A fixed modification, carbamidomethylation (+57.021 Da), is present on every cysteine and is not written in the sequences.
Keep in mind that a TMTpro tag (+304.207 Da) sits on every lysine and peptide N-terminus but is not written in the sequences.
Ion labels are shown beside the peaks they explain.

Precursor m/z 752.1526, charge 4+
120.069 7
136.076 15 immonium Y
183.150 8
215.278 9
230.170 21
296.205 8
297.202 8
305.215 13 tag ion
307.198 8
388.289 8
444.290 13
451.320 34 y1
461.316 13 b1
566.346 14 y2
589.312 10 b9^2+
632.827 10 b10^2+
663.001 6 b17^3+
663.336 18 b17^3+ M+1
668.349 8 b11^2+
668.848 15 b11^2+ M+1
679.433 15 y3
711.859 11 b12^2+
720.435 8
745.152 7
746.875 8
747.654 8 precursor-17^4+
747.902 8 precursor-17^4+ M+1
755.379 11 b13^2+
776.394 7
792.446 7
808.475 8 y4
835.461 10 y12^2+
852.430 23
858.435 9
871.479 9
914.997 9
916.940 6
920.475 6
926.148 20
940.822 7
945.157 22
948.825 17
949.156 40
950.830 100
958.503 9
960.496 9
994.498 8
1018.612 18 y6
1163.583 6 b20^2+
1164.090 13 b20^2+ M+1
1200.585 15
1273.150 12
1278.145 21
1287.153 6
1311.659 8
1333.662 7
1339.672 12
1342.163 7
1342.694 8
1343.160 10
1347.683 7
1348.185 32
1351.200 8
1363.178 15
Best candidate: RPPSSSSSSSASSYTGRPIELDK at M+1
Certainty: 0.85
Next best: nothing close
Calculated monoisotopic mass: 3003.5758 Da; Species: Homo sapiens

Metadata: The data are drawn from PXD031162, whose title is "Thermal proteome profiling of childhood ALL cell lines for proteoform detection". Source organism: Homo sapiens. Sample details: material: cells; health: childhood B cell precursor acute lymphoblastic leukemia; extract: soluble protein after heat treatment; fraction: 56. The digest was prepared with trypsin. Acquisition details: instrument Q Exactive HF, fragmentation HCD.